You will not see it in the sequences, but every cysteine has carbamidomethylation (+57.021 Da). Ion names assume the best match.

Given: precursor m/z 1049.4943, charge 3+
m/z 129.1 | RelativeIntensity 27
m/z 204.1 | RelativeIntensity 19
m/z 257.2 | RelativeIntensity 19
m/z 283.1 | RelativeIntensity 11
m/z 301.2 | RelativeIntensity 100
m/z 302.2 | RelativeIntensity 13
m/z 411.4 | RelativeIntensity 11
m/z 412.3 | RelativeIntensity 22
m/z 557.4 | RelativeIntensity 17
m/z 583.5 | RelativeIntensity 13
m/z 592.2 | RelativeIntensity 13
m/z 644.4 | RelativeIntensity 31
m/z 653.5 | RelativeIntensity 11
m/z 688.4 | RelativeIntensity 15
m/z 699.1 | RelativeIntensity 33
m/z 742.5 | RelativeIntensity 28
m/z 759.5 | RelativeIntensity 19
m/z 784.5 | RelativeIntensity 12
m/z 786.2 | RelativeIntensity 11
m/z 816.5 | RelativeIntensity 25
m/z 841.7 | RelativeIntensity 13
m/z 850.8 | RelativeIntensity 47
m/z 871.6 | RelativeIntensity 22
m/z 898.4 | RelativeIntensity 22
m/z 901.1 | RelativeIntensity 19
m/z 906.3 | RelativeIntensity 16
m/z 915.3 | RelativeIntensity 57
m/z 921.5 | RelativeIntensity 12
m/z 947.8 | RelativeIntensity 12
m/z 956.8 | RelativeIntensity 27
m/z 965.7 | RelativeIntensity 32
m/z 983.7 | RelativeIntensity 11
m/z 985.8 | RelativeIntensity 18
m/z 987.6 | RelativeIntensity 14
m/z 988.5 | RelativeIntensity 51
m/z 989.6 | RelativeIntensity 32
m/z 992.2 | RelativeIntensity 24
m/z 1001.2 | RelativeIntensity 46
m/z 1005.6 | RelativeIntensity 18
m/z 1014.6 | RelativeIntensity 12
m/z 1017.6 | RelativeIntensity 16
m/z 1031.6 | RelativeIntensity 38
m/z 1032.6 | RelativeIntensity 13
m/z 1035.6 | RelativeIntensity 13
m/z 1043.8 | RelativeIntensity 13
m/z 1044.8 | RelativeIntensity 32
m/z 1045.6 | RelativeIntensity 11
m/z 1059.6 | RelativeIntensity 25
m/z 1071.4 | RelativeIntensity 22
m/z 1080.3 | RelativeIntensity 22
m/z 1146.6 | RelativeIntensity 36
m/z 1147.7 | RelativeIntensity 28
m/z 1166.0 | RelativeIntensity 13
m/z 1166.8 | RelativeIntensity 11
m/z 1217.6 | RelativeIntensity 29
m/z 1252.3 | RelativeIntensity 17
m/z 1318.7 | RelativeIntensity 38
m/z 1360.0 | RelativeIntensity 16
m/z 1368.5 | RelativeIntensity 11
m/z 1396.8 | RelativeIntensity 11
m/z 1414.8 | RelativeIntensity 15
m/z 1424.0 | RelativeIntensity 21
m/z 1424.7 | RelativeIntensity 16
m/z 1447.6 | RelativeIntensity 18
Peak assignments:
* 204.1 = y2
* 301.2 = y3
* 557.4 = y5
* 644.4 = y6
* 759.5 = y7
* 816.5 = y8
* 988.5 = y10
* 1059.6 = y11
* 1146.6 = y12
* 1217.6 = y13
* 1318.7 = y14
* 1447.6 = y15
* 257.2 = b2
* 784.5 = b8
* 583.5 = b12²⁺
* 1396.8 = b14
* 699.1 = b14²⁺
* 742.5 = b15²⁺
* 786.2 = b16²⁺
* 850.8 = b17²⁺
* 915.3 = b18²⁺
* 965.7 = b19²⁺
* 1001.2 = b20²⁺
* 1044.8 = b21²⁺
* 1080.3 = b22²⁺
* 1252.3 = b26²⁺
* 1360.0 = b28²⁺
* 1424.0 = b29²⁺
* 411.4 = y4-H2O
* 412.3 = y4-NH3
* 841.7 = b17-H2O²⁺
* 956.8 = b19-H2O²⁺
* 1414.8 = b29-H2O²⁺
* 1035.6 = b11-NH3 or b21-H2O²⁺
* 1043.8 = p-H2O³⁺
* 989.6 = y10 M+1
Candidates:
#1 KKKPASGSNGPLCASSEETASAGDGDSQQPGK, confident, 99%
Modifications: only the fixed ones
Monoisotopic mass: 3145.4582 Da
Explained intensity: 67%
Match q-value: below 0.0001
Protein's organism: Toxoplasma gondii
Order not fixed by the main ion series: K3-S8, N9-L12, C13-A14, G23-D24, G31-K32

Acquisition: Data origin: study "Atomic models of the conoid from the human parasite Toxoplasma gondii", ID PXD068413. The sample analysed here came from Toxoplasma gondii. Enzymatic digestion was performed using trypsin. Acquired on Orbitrap Eclipse. Fragment m/z values are accurate only to about 0.5.